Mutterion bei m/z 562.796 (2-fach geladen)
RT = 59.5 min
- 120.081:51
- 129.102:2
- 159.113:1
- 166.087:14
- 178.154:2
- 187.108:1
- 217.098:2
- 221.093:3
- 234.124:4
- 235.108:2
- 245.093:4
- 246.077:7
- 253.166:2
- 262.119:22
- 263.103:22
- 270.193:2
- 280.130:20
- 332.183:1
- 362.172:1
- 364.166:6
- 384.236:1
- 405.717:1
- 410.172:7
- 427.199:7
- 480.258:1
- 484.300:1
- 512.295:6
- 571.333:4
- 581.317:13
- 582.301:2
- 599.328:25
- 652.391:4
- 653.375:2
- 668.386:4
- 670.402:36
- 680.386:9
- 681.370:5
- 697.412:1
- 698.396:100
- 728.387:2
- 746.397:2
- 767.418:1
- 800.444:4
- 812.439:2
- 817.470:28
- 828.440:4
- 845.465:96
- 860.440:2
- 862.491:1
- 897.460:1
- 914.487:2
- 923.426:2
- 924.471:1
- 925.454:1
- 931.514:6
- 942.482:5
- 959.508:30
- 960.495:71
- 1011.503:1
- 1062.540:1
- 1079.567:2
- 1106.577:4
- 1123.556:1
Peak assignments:
120.081: imm F
159.113: int(SV-CO)
166.087: y1
187.108: int(SV)
253.166: b2-NH3
262.119: y2-H2O
263.103: y2-NH3
270.193: b2
280.130: y2
384.236: b3
410.172: y3-NH3
427.199: y3
480.258: b8^2
484.300: a4
512.295: b4
571.333: a5
581.317: b5-H2O
582.301: b5-NH3
599.328: b5
670.402: a6
680.386: b6-H2O
681.370: b6-NH3
698.396: b6
817.470: a7
828.440: b7-NH3
845.465: b7
931.514: a8
942.482: b8-NH3
959.508: b8
1011.503: y8
Match: LRNQSVFNF
ID confidence: near certain, 99%
Modified residues: none; Explained intensity: 78%; Backbone bonds with an ion: 8 of 8; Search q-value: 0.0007; Protein: Squalene synthase (FDFT1, P37268); Order taken from the database: none

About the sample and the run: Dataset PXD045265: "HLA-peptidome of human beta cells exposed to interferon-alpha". Derived from Homo sapiens. Experimental condition: strain: ECN90 beta-cell line; material: pancreatic beta cells; treatment: interferon-alpha; fraction: odd HPLC fractions pool. The workflow contained no protease digestion step. Acquisition instrument: Q Exactive HF.